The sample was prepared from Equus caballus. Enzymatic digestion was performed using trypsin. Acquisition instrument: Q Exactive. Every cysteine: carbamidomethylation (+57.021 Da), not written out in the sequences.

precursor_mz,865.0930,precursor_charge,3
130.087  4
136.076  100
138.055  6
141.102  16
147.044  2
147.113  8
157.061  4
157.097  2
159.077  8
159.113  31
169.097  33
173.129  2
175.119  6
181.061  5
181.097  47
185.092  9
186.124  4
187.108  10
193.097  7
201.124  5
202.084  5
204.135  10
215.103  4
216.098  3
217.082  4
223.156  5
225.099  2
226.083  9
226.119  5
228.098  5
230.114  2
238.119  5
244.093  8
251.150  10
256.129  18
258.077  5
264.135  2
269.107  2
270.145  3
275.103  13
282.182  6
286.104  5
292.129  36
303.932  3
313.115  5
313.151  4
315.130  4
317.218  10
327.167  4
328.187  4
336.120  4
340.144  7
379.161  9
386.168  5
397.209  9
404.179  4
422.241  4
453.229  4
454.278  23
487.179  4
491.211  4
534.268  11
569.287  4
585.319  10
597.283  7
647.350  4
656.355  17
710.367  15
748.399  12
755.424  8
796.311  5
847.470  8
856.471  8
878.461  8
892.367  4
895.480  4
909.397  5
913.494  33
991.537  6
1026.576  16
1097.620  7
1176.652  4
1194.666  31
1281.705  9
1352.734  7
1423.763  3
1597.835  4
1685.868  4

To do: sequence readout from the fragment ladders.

Charge 3+ and m/z 865.0930 put the neutral mass of the precursor at 2592.257 Da.

For the y series, read from the C-terminus and start from water plus a proton (19.018):
y1 147.113: +128.095 = K
y2 204.135: +57.022 = G
y3 317.218: +113.083 = L/I
y4 454.278: +137.060 = H
y5 585.319: +131.041 = M
y6 656.355: +71.036 = A
y7 755.424: +99.069 = V
y8 856.471: +101.047 = T
y9 913.494: +57.023 = G
y10 1026.576: +113.082 = L/I
y11 1097.620: +71.044 = A
y12 1194.666: +97.046 = P
y13 1281.705: +87.039 = S
y14 1352.734: +71.029 = A
y15 1423.763: +71.029 = A
y17 1597.835: +174.072 = a mass that would fit S + S
From the last y ion to the whole peptide (MH+): 995.43 = an unassigned stretch

Beginning at a proton (1.007), read the b ions from the N-terminus:
b2 292.129: +291.122 = perhaps Q + Y (order unknown)
b3 379.161: +87.032 = S
b(n) 796.311: +417.150 = an unassigned stretch
b(n) 909.397: +113.086 = L/I

Joining the ladders at b 909.397 and y 1597.835: 87.04 = S

These singly charged ions give only part of the sequence: [291.122 Da]S[417.150 Da]LS[174.072 Da]AASPALGTVAMHLGK. L is written for L/I.

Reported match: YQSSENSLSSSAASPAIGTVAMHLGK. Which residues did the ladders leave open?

YQ accounts for the 291.122 gap (calc. 291.122).
SENS accounts for the 417.150 gap (calc. 417.150).
SS accounts for the 174.072 gap (calc. 174.064).
Calculated mass 2592.249 Da; observed 2592.257 Da.

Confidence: 99%
Matched peaks: y1-NH3 at 130.09; imm(Y) at 136.08; internal-PA-CO at 141.10; y1 at 147.11; internal-SP-CO at 157.10; internal-SA at 159.08; y3++ at 159.11; internal-PA at 169.10; internal-SL-CO at 173.13; internal-SP at 185.09; y2-H2O at 186.12; y2-NH3 at 187.11; internal-SL at 201.12; internal-NS at 202.08; y2 at 204.14; internal-QS at 216.10; internal-SE at 217.08; internal-HL-CO at 223.16; internal-EN-H2O at 226.08; internal-SAA at 230.11; internal-ASP-H2O at 238.12; internal-EN at 244.09; internal-HL at 251.15; internal-ASP at 256.13; a2 at 264.14; internal-MH at 269.11; b2-NH3 at 275.10; internal-PAI at 282.18; b2 at 292.13; y3 at 317.22; internal-AASP at 327.17; internal-AMH at 340.14; b3 at 379.16; internal-AMHL at 453.23; y4 at 454.28; y5 at 585.32; y6 at 656.36; y7 at 755.42; b7 at 796.31; y8 at 856.47; b8-NH3 at 892.37; y9-H2O at 895.48; b8 at 909.40; y9 at 913.49; y10 at 1026.58; y11 at 1097.62; y12-H2O at 1176.65; y12 at 1194.67; y13 at 1281.71; y14 at 1352.73; y15 at 1423.76; y17 at 1597.84